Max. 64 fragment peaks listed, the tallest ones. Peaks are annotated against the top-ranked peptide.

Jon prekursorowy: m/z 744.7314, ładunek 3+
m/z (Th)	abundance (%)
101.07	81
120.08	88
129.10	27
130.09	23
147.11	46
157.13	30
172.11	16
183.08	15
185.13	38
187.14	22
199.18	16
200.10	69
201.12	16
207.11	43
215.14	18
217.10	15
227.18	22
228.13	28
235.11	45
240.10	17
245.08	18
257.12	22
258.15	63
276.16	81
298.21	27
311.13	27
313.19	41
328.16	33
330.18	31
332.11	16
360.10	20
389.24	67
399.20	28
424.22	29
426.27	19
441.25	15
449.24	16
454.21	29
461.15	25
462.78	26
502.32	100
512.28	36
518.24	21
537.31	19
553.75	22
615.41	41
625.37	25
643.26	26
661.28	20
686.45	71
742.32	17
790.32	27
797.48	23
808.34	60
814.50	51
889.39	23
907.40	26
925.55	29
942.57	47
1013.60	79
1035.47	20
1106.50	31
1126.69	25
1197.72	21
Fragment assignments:
- y1 +K, 147.11
- y2 +E, 276.16
- y3 +I, 389.24
- y4 +L, 502.32
- y5 +I, 615.41
- y6 +A, 686.45
- y7 +Q, 814.50
- y8 +Q, 942.57
- y9 +A, 1013.60
- y10 +L, 1126.69
- y11 +A, 1197.72
- b2 +FS, 235.11
- b4 +LT, 449.24
- b7 +DDE, 808.34
- b8 +V, 907.40
- b9 +Q, 1035.47
- b10 +A, 1106.50
- y1-18, 129.10
- y1-17, 130.09
- y2-18, 258.15
- y7-17, 797.48
- y8-17, 925.55
- y8-18^2, 462.78
- b2-18, 217.10
- b3-18, 330.18
- b7-18, 790.32
- b8-18, 889.39
- a2, 207.11
- int(AL-28), 157.13
- int(QA-28), 172.11
- int(AL), 185.13
- int(LT-28), 187.14
- int(IL-28), 199.18
- int(QA), 200.10
- int(SL), 201.12
- int(LT), 215.14
- int(IL), 227.18
- int(VQ), 228.13
- int(DE), 245.08
- int(QQ), 257.12
- int(AIL), 298.21
- int(QAL), 313.19
- int(AQQ), 328.16
- int(TDD), 332.11
- int(DDE), 360.10
- int(AQQA), 399.20
- int(QAIL), 426.27
- int(LAQQ), 441.25
- int(TDDE), 461.15
- immonium Q, 101.07
- immonium F, 120.08
First choice: FSLTDDEVQALAQQAILIEK
Estimated confidence: almost certain, 99%
Also possible: n/a
Mods: none | Formula: C99H162N24O34 | Error: +1.7 ppm | Cleavages seen: 15 of 19 | Precursor neutral mass: 2231.172 Da | Order taken from the database: F1-S2, L3-T4, D5-E7

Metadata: Protease: trypsin. Measurements were performed with Q Exactive as the instrument.